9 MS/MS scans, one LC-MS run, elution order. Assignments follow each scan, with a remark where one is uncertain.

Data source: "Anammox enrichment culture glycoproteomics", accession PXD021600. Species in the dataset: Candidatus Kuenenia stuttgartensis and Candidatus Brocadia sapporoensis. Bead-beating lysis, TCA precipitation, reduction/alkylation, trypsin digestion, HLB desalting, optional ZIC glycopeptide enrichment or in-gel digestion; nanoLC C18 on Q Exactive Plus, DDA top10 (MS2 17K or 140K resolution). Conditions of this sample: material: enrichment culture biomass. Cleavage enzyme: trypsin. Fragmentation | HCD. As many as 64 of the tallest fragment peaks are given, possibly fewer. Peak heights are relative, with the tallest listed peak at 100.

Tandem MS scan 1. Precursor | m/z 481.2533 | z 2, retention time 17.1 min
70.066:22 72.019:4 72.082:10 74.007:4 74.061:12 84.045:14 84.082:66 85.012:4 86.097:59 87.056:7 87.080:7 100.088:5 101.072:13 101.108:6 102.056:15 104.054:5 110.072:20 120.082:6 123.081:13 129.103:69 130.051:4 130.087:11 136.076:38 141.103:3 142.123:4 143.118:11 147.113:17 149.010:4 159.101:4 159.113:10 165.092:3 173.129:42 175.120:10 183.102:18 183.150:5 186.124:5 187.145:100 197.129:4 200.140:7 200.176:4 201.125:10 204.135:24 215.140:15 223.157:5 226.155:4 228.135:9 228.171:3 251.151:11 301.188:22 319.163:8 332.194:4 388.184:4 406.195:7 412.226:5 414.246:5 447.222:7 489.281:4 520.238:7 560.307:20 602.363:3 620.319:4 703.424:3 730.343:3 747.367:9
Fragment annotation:
74.061 a1
84.082 immonium K-NH3
86.097 immonium L/I
87.056 immonium N
101.108 immonium K
129.103 y1-H2O
130.087 y1-NH3
147.113 y1
186.124 y2-H2O
187.145 a2
197.129 b2-H2O
204.135 y2
215.140 b2
301.188 a3
319.163 y3
388.184 y4-H2O
406.195 y4
520.238 y5
730.343 y7-NH3
747.367 y7
Best match: TINLNSN[Deamidated]GK, almost certain
Mods: deamidation on N7; Chemical formula: C39H68N12O16; Error: +4.6 ppm; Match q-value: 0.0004

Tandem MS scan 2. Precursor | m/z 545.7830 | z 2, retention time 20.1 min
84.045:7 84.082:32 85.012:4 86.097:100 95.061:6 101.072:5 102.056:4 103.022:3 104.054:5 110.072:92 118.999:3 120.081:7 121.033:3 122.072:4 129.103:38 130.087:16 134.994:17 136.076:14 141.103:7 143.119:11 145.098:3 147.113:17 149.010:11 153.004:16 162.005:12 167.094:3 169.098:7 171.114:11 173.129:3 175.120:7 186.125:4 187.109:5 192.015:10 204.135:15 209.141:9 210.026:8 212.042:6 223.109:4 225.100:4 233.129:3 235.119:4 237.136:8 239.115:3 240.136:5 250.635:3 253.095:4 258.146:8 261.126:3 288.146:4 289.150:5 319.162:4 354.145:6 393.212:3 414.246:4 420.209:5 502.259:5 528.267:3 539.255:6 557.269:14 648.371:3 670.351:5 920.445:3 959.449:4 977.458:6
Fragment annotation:
84.082 immonium K-NH3
86.097 immonium L/I
110.072 immonium H
129.103 y1-H2O
130.087 y1-NH3
136.076 immonium Y
143.119 a2
147.113 y1
171.114 b2
186.125 y2-H2O
187.109 y2-NH3
204.135 y2
239.115 int. HT
240.136 b3-H2O
258.146 b3
319.162 y3
354.145 int. HTN[Deamidated]
420.209 y4
539.255 y5-H2O
557.269 y5
670.351 y6
920.445 y8
959.449 y9-H2O
977.458 y9
Best match: IGSYIHTN[Deamidated]GK, almost certain
Mods: deamidation on N8; Chemical formula: C48H75N13O16; Error: +5.5 ppm; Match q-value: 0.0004; Taxon: Kuenenia stuttgartiensis

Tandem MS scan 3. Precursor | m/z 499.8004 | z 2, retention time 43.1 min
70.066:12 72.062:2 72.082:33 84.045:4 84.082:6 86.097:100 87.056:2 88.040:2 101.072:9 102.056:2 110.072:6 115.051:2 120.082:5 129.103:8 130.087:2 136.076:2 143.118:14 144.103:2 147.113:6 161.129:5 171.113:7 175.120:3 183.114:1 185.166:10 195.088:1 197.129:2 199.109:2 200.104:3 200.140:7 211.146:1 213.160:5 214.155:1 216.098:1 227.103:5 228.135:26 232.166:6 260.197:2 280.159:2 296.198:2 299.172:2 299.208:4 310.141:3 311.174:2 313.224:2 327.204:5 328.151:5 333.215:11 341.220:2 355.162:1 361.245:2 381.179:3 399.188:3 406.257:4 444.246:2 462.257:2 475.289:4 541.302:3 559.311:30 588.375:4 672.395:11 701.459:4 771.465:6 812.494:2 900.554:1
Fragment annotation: no assignments
Best match: none found

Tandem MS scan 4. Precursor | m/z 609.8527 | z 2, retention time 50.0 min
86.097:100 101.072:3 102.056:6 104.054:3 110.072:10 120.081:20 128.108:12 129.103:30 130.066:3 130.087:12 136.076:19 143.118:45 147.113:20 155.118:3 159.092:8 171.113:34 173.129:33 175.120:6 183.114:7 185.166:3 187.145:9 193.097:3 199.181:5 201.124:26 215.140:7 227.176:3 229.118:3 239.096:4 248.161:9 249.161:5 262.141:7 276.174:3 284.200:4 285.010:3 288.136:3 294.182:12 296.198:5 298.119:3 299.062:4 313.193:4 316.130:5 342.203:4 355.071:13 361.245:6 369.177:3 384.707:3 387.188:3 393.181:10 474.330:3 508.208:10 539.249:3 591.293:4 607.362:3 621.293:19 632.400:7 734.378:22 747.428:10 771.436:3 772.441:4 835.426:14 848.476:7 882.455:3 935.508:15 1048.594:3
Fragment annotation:
86.097 immonium L/I
129.103 y1-H2O
130.087 y1-NH3
143.118 a2
147.113 y1
171.113 b2
173.129 int. IS-CO
183.114 int. IS-H2O
187.145 int. TL-CO
199.181 int. LI-CO
201.124 int. IS
215.140 int. TL
227.176 int. LI
248.161 y2
284.200 b3
361.245 y3
387.188 int. N[Deamidated]GTL
474.330 y4
632.400 y6
747.428 y7
848.476 y8
935.508 y9
1048.594 y10
Best match: AVISTN[Deamidated]GTLITK, almost certain
Mods: deamidation on N6; Chemical formula: C53H95N13O19; Error: +3.4 ppm; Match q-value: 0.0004; Taxon: Kuenenia stuttgartiensis

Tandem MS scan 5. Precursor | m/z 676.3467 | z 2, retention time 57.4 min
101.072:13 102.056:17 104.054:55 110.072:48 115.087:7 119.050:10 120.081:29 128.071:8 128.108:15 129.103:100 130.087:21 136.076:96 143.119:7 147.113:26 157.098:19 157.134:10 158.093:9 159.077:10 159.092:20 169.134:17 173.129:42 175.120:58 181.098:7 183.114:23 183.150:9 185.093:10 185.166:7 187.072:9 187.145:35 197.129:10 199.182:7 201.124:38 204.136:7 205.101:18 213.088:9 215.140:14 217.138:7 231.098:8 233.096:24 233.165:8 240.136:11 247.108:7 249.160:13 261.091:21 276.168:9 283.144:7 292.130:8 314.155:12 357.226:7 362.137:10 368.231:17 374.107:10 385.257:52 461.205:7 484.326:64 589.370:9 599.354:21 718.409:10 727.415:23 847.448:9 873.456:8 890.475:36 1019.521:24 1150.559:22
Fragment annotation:
101.072 immonium Q
102.056 immonium E
104.054 immonium M
136.076 immonium Y
158.093 y1-NH3
169.134 int. VP-CO
173.129 a2
175.120 y1
183.114 b2-H2O
197.129 int. VP
201.124 b2
205.101 int. TM-CO
233.096 int. TM
261.091 int. ME
292.130 int. YQ
314.155 b3-H2O
362.137 int. TME
368.231 y3-NH3
385.257 y3
461.205 b4
484.326 y4
599.354 y5
727.415 y6
873.456 y7-NH3
890.475 y7
1019.521 y8
1150.559 y9
Best match: VTMEYQDVPIR selected as M+1, almost certain
Mods: none; Chemical formula: C59H95N15O19S; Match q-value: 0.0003; Taxon: Kuenenia stuttgartiensis

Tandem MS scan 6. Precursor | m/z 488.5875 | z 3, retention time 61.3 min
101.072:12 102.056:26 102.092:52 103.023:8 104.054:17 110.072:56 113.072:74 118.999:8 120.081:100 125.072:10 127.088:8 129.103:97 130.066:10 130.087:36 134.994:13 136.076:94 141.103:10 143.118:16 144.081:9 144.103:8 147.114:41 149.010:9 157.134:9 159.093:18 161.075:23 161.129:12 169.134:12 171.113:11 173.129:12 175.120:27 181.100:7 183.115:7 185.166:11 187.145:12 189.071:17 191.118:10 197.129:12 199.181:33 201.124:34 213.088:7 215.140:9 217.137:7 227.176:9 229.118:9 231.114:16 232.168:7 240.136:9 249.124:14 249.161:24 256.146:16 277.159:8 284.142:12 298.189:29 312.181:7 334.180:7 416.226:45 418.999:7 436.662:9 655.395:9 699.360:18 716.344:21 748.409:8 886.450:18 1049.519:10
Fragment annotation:
102.056 immonium E
104.054 immonium M
110.072 immonium H
136.076 immonium Y
143.118 y1-H2O
144.103 y1-NH3
161.075 a2
161.129 y1
189.071 b2
284.142 b3-H2O
298.189 y2
334.180 int. IYG
716.344 y6
748.409 b7
886.450 y8
1049.519 y9
Best match: GMIIYGLGMTEHK[Methyl], less likely; else GMIIYGLGMTE[Methyl]HK, less likely
Positional isomers that this scan does not fully resolve.

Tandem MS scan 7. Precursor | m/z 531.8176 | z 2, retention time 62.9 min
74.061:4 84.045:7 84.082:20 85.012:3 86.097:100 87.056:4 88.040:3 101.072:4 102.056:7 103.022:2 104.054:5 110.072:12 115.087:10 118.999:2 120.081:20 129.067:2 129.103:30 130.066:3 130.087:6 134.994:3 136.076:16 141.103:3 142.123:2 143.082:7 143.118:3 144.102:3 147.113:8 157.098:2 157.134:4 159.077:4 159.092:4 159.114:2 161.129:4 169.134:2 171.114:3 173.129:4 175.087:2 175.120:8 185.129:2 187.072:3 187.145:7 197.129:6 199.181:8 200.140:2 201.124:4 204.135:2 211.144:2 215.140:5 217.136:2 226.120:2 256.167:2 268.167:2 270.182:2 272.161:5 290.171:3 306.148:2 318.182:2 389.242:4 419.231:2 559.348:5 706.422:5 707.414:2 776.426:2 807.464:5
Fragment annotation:
74.061 immonium T
84.082 immonium K-NH3
86.097 immonium L/I
115.087 a2
120.081 immonium F
129.103 y1-H2O
130.087 y1-NH3
143.082 b2
143.118 int. GI-CO
147.113 y1
157.134 int. AL-CO
171.114 int. GI
185.129 int. AL
187.145 int. LT-CO
197.129 int. LT-H2O
215.140 int. LT
256.167 b3
270.182 int. GIV
272.161 y2-H2O
290.171 y2
306.148 int. TFG
318.182 int. FGI
389.242 y3
419.231 int. LTFG
559.348 y5
706.422 y6
807.464 y7
Best match: AALTFGIVE[Methyl]K, highly likely
Mods: methylation on E9; Chemical formula: C50H83N11O14; Error: +8.0 ppm; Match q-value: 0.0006; Taxon: Kuenenia stuttgartiensis

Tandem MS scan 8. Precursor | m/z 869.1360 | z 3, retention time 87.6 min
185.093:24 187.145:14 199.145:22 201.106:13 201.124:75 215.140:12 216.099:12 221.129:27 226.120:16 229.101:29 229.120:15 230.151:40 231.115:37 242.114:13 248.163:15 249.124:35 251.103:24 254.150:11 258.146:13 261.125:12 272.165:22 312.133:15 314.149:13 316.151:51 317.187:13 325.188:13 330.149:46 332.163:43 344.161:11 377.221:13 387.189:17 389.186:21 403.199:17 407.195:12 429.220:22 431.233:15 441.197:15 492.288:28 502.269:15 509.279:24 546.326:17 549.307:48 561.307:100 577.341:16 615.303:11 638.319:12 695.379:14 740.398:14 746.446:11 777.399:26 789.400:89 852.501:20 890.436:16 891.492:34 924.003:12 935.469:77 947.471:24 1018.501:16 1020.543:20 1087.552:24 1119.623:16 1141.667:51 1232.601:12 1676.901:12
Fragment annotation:
201.124 b2
230.151 y2-H2O
248.163 y2
254.150 int. GIT-H2O
258.146 int. TVG
272.165 int. GIT
316.151 b3
377.221 y3-H2O
387.189 int. ETVG
502.269 y9-NH3²⁺
509.279 y4
695.379 y6
740.398 b7-H2O
777.399 y7-NH3
891.492 y8
924.003 y18²⁺
1020.543 y9
1119.623 y10
1676.901 y16
Best match: TVDIETVGITGEAAKVEPVSVNFTK selected as M+1, highly likely
Mods: none; Chemical formula: C115H190N28O40; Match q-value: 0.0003; Taxon: Kuenenia stuttgartiensis

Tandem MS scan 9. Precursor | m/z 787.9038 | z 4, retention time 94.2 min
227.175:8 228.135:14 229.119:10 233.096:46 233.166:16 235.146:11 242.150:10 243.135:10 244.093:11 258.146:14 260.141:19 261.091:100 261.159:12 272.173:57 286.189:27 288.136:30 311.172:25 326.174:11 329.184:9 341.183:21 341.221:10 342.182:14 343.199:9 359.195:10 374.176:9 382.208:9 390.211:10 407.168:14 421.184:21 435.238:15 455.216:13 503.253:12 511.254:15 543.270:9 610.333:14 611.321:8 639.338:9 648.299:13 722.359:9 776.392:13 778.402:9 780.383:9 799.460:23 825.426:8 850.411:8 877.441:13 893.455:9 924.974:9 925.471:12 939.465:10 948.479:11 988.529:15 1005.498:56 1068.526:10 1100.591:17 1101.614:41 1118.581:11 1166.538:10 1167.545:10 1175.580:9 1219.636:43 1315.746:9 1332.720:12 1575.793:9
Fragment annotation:
233.096 a2
242.150 int. IGA
244.093 int. EGG
261.091 b2
311.172 int. PNV
329.184 int. AEK
341.183 int. TKE-H2O
343.199 int. TIGA
359.195 int. TKE
374.176 b3
382.208 int. PNVA
390.211 y4
503.253 y10²⁺
511.254 int. PNVAE
648.299 y6
776.392 y7
877.441 y8
924.974 y18²⁺
925.471 y26³⁺
948.479 y9
1005.498 y10
1068.526 y20²⁺
1118.581 y11
1219.636 y12
1332.720 y13
1575.793 y15
Best match: MEIPNVAEKWTSSVNEITIGATKEEGGTR selected as M+1, highly likely
Mods: none; Chemical formula: C134H219N37O48S; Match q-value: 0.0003; Taxon: Kuenenia stuttgartiensis